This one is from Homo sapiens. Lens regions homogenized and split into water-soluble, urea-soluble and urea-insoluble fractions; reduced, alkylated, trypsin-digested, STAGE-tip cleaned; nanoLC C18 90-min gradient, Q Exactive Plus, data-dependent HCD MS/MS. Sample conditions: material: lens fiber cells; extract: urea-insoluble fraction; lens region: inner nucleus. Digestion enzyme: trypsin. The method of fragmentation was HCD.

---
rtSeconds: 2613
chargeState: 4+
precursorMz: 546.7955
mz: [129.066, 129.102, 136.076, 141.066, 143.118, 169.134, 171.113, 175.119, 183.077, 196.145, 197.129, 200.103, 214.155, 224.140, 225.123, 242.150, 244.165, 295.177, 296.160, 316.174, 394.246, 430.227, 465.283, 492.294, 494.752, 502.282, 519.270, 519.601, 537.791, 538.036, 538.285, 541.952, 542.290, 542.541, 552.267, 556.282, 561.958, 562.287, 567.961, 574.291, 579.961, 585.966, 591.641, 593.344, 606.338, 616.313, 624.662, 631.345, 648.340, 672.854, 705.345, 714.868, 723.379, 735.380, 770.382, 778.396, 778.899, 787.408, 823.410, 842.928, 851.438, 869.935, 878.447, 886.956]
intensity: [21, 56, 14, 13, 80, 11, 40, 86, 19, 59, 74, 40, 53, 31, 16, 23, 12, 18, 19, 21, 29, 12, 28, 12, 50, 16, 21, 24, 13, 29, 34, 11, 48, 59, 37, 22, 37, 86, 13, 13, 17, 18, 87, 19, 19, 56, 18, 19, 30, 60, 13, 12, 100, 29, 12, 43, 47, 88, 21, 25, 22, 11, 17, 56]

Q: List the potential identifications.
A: QLAVAQQTLKN(deam)ELDRYHR 98%

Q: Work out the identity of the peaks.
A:
136.076,imm. Y
143.118,internal AV-CO
171.113,internal AV
175.119,y1
200.103,internal AQ
214.155,a2
224.140,b2-H2O
225.123,b2-NH3
242.150,b2
295.177,b3-H2O
296.160,b3-NH3
316.174,y4++
394.246,b4-H2O
430.227,y6++
465.283,b5-H2O
494.752,y7++
542.290,p-H2O++++
542.541,p-NH3++++
552.267,y8++
567.961,y13+++
591.641,y14+++
593.344,b6-H2O
616.313,y9++
624.662,y15+++
631.345,y4
648.340,y16+++
672.854,y10++
714.868,y11-NH3++
723.379,y11++
778.396,y12-H2O++
778.899,y12-NH3++
787.408,y12++
842.928,y13-NH3++
851.438,y13++
878.447,y14-NH3++
886.956,y14++

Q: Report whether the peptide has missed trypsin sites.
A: No cut occurred after K10 and R15, so the count is 2.

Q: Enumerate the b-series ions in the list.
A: b2.

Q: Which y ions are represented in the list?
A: y1, y4, y6, y7, y8, y9, y10, y11, y12, y13, y14, y15 and y16.